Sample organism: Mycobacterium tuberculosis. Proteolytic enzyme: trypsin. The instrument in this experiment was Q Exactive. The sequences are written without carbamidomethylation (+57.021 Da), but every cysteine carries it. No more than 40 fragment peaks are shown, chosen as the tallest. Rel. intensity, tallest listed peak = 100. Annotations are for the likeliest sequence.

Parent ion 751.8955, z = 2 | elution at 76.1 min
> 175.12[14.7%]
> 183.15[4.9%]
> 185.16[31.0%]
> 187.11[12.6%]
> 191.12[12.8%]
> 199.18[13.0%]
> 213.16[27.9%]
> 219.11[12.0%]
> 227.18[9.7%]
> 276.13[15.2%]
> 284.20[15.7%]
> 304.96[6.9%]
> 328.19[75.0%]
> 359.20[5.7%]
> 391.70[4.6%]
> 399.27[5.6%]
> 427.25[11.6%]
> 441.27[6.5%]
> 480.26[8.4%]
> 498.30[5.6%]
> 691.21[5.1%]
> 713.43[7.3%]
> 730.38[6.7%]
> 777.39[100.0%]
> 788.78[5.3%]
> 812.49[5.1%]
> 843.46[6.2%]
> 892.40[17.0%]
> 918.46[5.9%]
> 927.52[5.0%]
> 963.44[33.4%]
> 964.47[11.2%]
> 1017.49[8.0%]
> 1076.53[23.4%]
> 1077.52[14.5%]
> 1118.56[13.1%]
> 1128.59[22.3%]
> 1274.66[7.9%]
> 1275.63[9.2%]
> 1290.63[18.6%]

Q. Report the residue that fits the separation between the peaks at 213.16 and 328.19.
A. The gap comes to 115.03. The residue that fits is aspartate (D), residue mass 115.03.

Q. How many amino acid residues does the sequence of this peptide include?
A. 14 residues in total.

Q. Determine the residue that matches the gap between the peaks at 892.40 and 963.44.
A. Peak-to-peak difference 71.04; matches alanine (A), residue mass 71.04.

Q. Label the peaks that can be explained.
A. {"y1 +R": 175.12, "y4 +FAS": 480.26, "y7 +PAE": 777.39, "y8 +D": 892.40, "y9 +A": 963.44, "y10 +L": 1076.53, "y12 +DV": 1290.63, "b2 +VL": 213.16, "b3 +D": 328.19, "b4 +V": 427.25, "a2": 185.16, "int. FA-CO": 191.12, "int. FA": 219.11, "int. LDVL": 441.27}

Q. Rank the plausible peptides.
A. VLDVLADPAEFASR
Assignment confidence: confident, 99%

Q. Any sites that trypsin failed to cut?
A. No site was missed.